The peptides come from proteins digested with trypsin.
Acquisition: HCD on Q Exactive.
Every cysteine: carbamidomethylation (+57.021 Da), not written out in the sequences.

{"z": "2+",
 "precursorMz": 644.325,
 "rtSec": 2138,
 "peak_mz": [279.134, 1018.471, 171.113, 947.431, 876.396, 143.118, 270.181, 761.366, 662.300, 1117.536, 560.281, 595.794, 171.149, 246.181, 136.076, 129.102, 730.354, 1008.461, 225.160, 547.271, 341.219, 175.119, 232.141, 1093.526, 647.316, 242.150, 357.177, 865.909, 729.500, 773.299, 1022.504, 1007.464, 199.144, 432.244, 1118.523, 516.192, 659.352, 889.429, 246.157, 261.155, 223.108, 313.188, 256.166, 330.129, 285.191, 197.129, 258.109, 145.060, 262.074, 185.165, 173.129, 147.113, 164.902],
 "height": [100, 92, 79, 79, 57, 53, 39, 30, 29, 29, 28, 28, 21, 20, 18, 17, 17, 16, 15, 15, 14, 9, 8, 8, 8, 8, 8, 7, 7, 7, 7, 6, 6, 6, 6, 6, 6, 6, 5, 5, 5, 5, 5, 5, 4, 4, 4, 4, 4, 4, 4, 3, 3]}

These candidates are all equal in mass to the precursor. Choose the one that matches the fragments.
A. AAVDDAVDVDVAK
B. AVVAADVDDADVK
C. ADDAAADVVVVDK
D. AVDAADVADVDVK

The answer is B.

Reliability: 99%
Annotation:
m/z 147.113: y1
m/z 246.181: y2
m/z 432.244: y4
m/z 547.271: y5
m/z 662.300: y6
m/z 761.366: y7
m/z 876.396: y8
m/z 947.431: y9
m/z 1018.471: y10
m/z 1117.536: y11
m/z 171.113: b2
m/z 270.181: b3
m/z 341.219: b4
m/z 129.102: y1-H2O
m/z 143.118: a2
m/z 171.149: VV-CO internal
m/z 199.144: VV internal
m/z 242.150: VAA internal
m/z 258.109: AAD internal
m/z 330.129: DVD internal
m/z 357.177: VAAD internal